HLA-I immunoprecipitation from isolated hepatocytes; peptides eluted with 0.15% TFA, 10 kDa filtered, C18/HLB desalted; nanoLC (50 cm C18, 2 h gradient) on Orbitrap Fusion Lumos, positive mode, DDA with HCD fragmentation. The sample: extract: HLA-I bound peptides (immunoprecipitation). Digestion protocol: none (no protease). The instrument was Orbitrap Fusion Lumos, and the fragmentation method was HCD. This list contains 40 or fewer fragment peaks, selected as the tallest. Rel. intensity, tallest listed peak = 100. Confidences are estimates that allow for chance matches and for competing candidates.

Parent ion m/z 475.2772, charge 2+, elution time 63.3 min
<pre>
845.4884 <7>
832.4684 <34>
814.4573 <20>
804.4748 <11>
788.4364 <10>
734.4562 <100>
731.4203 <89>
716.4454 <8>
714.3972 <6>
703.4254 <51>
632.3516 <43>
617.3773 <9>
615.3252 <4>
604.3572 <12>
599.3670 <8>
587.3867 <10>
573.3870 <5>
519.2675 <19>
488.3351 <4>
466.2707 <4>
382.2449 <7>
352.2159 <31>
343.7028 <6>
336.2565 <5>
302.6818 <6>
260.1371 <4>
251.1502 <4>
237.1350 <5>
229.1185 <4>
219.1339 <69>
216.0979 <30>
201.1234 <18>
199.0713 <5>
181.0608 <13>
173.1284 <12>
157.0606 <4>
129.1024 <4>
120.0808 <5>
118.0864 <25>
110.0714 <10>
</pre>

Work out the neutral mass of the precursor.
Multiplying (m/z − 1.00728) by 2 gives a neutral mass of 948.540 Da.

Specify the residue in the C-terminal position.
Valine, V.

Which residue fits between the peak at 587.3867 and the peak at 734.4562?
For a gap of 147.0695, the match is phenylalanine (F), with residue mass 147.0684.

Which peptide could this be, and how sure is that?
SQFRLVTV (0.99)

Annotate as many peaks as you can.
734.4562 → y6
731.4203 → b6
219.1339 → y2
703.4254 → a6
632.3516 → b5
832.4684 → b7
216.0979 → b2
118.0864 → y1
814.4573 → b7-H2O
519.2675 → b4
201.1234 → y2-H2O
604.3572 → a5
804.4748 → a7
587.3867 → y5
716.4454 → y6-H2O
845.4884 → y7-NH3
714.3972 → b6-NH3
120.0808 → imm(F)
199.0713 → b2-NH3
615.3252 → b5-NH3
260.1371 → b4 2+
466.2707 → prec-H2O 2+

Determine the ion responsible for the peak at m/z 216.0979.
m/z 216.0979 corresponds to b2, i.e. the first 2 residues (SQ), charge 1+.

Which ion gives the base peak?
The peak at m/z 734.4562 belongs to y6, i.e. the last 6 residues (FRLVTV), charge 1+.